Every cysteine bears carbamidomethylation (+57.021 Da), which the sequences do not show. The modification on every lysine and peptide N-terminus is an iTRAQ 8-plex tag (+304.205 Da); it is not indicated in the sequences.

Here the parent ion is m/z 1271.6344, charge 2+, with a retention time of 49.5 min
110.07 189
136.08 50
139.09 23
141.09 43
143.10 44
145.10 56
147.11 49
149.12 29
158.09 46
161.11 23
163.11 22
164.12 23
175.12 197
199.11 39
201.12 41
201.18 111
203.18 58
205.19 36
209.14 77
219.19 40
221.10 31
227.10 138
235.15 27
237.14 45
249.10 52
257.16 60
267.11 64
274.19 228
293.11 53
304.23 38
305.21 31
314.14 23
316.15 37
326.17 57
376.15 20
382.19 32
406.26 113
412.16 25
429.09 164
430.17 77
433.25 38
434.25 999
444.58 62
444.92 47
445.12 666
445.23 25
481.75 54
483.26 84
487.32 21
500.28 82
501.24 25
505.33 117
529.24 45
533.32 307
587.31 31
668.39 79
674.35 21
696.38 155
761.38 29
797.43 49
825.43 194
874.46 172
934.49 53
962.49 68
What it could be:
1. EVYEHVYETVDISSSPEVR (very strong)
Mods: only the fixed ones
Mass error: +0.0 ppm
Intensity explained: 70%
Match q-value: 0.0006
From protein: Protein lin-7 homolog C (Lin7c, Q792I0)
Residues: 52-70
Measured neutral mass: 2541.254 Da
Matched peaks: 434.25: b1; 533.32: b2; 274.19: y2; 175.12: y1; 825.43: b4; 110.07: Imm-H; 874.46: y8; 696.38: b3; 227.10: int. PE; 505.33: a2; 406.26: a1; 483.26: y4-17; 500.28: y4; 668.39: a3; 430.17: int. YEH; 209.14: int. HV-28; 962.49: b5; 267.11: int. EH; 257.16: y2-17; 326.17: int. PEV; 934.49: a5; 293.11: int. YE; 249.10: int. EH-18; 136.08: Imm-Y; 797.43: a4; 158.09: y1-17; 237.14: int. HV; 529.24: int. VYEH; 201.12: int. TV; 199.11: int. PE-28; 316.15: int. TVD; 587.31: y5; 305.21: whole tag; 761.38: y7; 412.16: int. YEH-18; 314.14: int. SPE; 674.35: y6

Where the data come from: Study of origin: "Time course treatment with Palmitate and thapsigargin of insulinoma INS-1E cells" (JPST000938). The sample is from Rattus rattus. The sample: material: INS-1E insulinoma cells; strain: INS-1E. Enzyme: trypsin. Acquisition details: instrument LTQ Orbitrap Velos, fragmentation HCD.